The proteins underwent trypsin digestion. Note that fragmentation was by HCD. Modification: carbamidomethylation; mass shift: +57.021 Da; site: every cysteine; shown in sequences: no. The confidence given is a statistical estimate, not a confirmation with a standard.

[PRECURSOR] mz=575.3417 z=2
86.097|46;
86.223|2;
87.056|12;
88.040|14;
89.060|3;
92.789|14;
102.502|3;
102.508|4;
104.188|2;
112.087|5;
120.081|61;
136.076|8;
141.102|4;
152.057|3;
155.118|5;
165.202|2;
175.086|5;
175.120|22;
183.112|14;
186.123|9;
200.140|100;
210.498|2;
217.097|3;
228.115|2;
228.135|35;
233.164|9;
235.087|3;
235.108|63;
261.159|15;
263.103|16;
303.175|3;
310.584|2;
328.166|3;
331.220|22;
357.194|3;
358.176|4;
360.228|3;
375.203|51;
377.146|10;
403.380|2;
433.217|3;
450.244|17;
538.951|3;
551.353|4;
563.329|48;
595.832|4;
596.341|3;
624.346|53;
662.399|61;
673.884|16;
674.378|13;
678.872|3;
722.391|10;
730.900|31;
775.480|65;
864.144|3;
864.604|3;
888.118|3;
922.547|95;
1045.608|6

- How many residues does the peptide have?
  Length: 9 residues.

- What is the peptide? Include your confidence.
  NLFLVIFQR - 0.99

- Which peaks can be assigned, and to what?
  - 200.140: a2
- 922.547: y7
- 775.480: y6
- 662.399: y5
- 120.081: imm F
- 375.203: b3
- 563.329: y4
- 86.097: imm L/I
- 228.135: b2
- 175.120: y1
- 450.244: y3
- 261.159: int LF
- 87.056: a1
- 233.164: int LF-CO
- 112.087: imm R-NH3
- 358.176: b3-NH3
- 357.194: b3-H2O
- 303.175: y2
- 433.217: y3-NH3
- 360.228: int FLV

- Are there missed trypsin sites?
  No missed sites.

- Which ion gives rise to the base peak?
  The ion observed at m/z 200.140 is a2. It represents the first 2 residues (NL), charge 1+, minus CO.

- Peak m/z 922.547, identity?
  The peak at m/z 922.547 is y7: the last 7 residues (FLVIFQR), charge 1+.